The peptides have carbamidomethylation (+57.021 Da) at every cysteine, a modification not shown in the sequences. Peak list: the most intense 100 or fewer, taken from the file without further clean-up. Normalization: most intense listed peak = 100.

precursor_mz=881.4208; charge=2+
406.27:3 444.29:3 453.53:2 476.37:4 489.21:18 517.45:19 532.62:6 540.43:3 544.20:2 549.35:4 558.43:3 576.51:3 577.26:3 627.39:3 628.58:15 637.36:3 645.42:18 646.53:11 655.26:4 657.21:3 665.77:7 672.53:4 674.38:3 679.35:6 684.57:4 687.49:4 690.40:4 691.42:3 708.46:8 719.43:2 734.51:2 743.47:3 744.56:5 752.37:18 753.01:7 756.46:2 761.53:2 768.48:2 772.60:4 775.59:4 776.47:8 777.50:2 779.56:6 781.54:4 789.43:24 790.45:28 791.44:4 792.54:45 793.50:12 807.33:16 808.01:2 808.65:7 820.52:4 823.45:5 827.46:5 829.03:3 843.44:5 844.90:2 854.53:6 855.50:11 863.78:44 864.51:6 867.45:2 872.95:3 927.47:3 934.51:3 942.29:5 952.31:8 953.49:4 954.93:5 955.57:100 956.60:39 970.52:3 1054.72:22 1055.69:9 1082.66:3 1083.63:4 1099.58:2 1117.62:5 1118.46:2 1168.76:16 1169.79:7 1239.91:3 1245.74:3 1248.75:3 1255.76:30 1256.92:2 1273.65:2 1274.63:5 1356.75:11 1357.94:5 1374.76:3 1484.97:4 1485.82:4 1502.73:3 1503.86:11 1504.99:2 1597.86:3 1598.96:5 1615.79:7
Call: EEFTSNVYFQQELK
Probability correct: 99%
Theoretical neutral mass: 1760.8257 Da | Explained intensity: 63% | Bonds covered: 11 of 13 | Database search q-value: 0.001 | Protein: linoleate 8R-lipoxygenase (ACA1_097600, L8GJT1) | Location: 554-567 | Species: Acanthamoeba castellanii | Precursor neutral mass: 1760.827 Da | Order not shown by the fragments: Q11-E12
Matched peaks:
- b3, 406.27
- b4-H2O, 489.21
- y4, 517.45
- y10^2, 628.58
- y5, 645.42
- b6-H2O, 690.40
- b6, 708.46
- y12^2, 752.37
- y6-NH3, 775.59
- b7-H2O, 789.43
- b7-NH3, 790.45
- b7-NH3 iso1, 791.44
- y6, 792.54
- y6 iso1, 793.50
- b7, 807.33
- y7, 955.57
- y7 iso1, 956.60
- b8, 970.52
- y8, 1054.72
- y8 iso1, 1055.69
- b9-H2O, 1099.58
- b9, 1117.62
- b9 iso1, 1118.46
- y9, 1168.76
- y9 iso1, 1169.79
- b10, 1245.74
- y10, 1255.76
- y10 iso1, 1256.92
- y11, 1356.75
- y11 iso1, 1357.94
- b12, 1502.73
- y12, 1503.86
- y12 iso1, 1504.99
- b13-H2O, 1597.86
- b13, 1615.79

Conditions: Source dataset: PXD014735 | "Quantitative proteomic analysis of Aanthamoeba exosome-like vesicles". The sample is from Acanthamoeba castellanii. EVs isolated from cell-free PYG culture medium by centrifugation and exosome isolation reagent; 10 µg protein reduced, alkylated, trypsin digested in solution, desalted; nanoLC-LTQ-Orbitrap, CID, label-free. Sample details: strain: ATCC 30010; material: extracellular vesicles from culture supernatant; medium: PYG medium (proteose peptone yeast extract glucose); extract: exosome-like vesicle protein, trypsin digest, desalted. Enzyme: trypsin. Acquisition: CID on LTQ Orbitrap. Fragment tolerance: 0.5 m/z.